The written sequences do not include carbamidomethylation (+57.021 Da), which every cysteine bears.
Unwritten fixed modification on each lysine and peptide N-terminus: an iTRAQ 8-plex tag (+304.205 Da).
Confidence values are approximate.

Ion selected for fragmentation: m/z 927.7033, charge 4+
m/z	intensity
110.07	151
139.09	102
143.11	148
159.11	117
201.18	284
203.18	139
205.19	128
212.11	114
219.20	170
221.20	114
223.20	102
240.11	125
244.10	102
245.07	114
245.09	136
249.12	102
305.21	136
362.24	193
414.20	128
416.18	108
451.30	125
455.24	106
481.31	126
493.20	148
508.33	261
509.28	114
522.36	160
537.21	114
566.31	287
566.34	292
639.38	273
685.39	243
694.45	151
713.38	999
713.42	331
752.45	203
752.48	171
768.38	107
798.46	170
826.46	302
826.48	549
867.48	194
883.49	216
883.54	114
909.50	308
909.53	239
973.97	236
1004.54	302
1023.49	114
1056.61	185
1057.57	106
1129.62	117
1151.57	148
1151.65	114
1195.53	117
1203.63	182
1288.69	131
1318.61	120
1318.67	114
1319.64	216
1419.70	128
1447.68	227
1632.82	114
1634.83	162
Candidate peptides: {"GFGFITFEDEQSVDQAVNMHFHDIMGK": "high, 99%"}
Precursor error: -4.5 ppm; Matched intensity: 44%; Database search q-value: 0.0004; Protein's organism: Mus musculus
Labelled peaks: 110.07 (imm(H)); 305.21 (cleaved tag); 362.24 (b1); 414.20 (internal VDQA); 416.18 (internal MHF); 481.31 (a2); 566.31 (b3); 639.38 (y3); 713.38 (b4); 752.45 (y4); 826.48 (b5); 867.48 (y5); 909.50 (b6-H2O); 973.97 (y14²⁺); 1004.54 (y6); 1023.49 (y15²⁺); 1203.63 (b8); 1288.69 (y8); 1318.67 (b9); 1419.70 (y9); 1447.68 (b10); 1632.82 (y11)

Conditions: Material from Mus musculus was analysed. Experimental condition: material: cultured fibroblast cells; time: 24 h treatment; medium: DMEM with 10% fetal bovine serum; mixed in run: normal NIH-3T3 and Ras-transformed NIH-3T3 cells treated with vehicle (DMSO), geldanamycin, PU-H71 or pochoxime A. Digested with trypsin. Note that the instrument was TripleTOF 5600.